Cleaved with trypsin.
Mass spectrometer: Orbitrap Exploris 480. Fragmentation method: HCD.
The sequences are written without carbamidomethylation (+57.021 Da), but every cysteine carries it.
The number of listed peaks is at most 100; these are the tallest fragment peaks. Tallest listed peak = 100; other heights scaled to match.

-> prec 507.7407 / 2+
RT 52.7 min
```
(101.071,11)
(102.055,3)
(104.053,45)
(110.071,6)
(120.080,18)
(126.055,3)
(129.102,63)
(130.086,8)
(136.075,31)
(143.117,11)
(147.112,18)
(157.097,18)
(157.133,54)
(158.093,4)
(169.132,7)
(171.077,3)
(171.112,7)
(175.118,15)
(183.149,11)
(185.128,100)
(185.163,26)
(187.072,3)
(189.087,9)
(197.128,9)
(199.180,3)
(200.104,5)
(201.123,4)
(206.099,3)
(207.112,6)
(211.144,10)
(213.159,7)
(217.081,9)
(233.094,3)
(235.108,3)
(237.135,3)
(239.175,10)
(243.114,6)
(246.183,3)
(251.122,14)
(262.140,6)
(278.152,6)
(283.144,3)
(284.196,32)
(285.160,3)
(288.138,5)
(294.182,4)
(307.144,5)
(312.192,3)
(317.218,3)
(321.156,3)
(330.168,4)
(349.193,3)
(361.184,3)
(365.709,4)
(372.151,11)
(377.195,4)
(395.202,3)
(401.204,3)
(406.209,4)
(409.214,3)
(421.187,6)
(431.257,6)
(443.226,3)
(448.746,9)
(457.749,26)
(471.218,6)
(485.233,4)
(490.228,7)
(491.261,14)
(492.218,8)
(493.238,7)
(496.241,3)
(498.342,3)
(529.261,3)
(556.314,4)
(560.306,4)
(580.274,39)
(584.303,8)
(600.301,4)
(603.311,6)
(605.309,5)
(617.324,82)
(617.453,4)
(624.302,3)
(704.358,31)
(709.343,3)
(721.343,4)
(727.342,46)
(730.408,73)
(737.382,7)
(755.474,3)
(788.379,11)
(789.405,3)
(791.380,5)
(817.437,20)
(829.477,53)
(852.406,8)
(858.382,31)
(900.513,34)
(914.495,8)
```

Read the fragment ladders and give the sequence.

For the precursor at m/z 507.7407 in charge state 2+, the neutral mass is 1013.467 Da.

y ladder (C-terminus first), start = water + proton (19.018):
y1 147.112: +128.094 = K
y2 278.152: +131.040 = M
y3 349.193: +71.041 = A
y4 406.209: +57.016 = G
y5 493.238: +87.029 = S
y6 580.274: +87.036 = S
y7 727.342: +147.068 = F
y8 858.382: +131.040 = M
How far from the last y ion to MH+? 156.09 = possibly R, or G + V

The b series is read from the N-terminus and starts from a proton (1.007):
b ion 157.097: +156.090 = possibly R, or G + V
b ion 288.138: +131.041 = M

Putting the steps together: [156.090 Da]MFSSGAMK. This is not a full sequence.

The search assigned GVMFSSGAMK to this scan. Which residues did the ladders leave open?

156.090: GV, 156.090 by calculation
Calculated mass 1013.467 Da; observed 1013.467 Da.

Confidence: 99%
Peak labels: 104.053 (imm M), 120.080 (imm F), 129.102 (a2), 130.086 (y1-NH3), 147.112 (y1), 157.097 (b2), 278.152 (y2), 288.138 (b3), 349.193 (y3), 406.209 (y4), 421.187 (y8-NH3^2+), 493.238 (y5), 580.274 (y6), 727.342 (y7), 858.382 (y8)
Probably co-isolated: SELAQAQADLANCK/3 at m/z 506.91, with 217.081 (b2), 307.144 (y2), 330.168 (b3), 401.204 (b4), 492.218 (y4), 529.261 (b5), 600.301 (b6), 605.309 (y5)